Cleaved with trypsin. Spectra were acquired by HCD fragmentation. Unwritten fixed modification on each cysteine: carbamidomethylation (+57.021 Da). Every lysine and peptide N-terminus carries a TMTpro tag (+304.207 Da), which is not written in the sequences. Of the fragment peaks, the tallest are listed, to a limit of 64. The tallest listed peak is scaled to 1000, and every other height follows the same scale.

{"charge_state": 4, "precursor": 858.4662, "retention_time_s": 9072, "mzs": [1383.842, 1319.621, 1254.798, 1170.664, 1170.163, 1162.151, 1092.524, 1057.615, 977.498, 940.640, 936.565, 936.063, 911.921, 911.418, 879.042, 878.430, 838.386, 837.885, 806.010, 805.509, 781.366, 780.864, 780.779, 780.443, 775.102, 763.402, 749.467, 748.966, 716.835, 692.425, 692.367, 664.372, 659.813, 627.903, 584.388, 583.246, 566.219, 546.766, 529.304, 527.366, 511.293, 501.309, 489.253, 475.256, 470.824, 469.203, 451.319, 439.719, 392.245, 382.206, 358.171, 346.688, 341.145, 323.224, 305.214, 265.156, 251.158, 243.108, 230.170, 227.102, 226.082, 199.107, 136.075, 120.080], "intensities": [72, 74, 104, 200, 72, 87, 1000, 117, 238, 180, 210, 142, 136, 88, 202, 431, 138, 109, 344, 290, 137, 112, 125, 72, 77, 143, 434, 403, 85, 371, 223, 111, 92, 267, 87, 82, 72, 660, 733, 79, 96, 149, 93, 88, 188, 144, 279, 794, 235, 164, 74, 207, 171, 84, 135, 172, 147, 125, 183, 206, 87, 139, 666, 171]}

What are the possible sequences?
SHYADVDPENQNFLLESNLGKK 0.99

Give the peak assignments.
1092.52 = b7, 439.72 = b5^2+, 529.30 = b2, 136.08 = Imm-Y, 546.77 = b7^2+, 749.47 = y8^2+ M+1, 878.43 = b5, 748.97 = y8^2+, 692.43 = y7^2+, 806.01 = y9^2+ M+1, 805.51 = y9^2+, 451.32 = y1, 627.90 = y6^2+, 977.50 = b6, 392.25 = b1, 692.37 = b3, 936.57 = y11^2+ M+1, 346.69 = b3^2+, 227.10 = int(PE), 879.04 = y10^2+, 470.82 = y3^2+, 940.64 = y3, 265.16 = b2^2+, 120.08 = Imm-F, 341.15 = int(PEN), 382.21 = b4^2+, 501.31 = a2, 469.20 = int(PENQ), 763.40 = b4, 936.06 = y11^2+, 199.11 = int(PE-CO), 838.39 = b12^2+ M+1, 781.37 = b11^2+ M+1, 911.92 = b13^2+ M+1, 305.21 = whole tag, 243.11 = int(NQ), 780.78 = y15^3+ M+1, 780.86 = b11^2+, 664.37 = a3, 837.89 = b12^2+, 1254.80 = y6, 511.29 = b2-H2O, 489.25 = b6^2+, 659.81 = b9^2+, 911.42 = b13^2+, 584.39 = y5^2+, 716.84 = b10^2+, 583.25 = int(PENQN), 527.37 = y4^2+, 1383.84 = y7, 1170.16 = y15^2+, 780.44 = y15^3+

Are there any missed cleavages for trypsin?
1 missed, following K21.

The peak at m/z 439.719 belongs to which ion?
Peak at m/z 439.719, assigned b5^2+: the first 5 residues (SHYAD), charge 2+.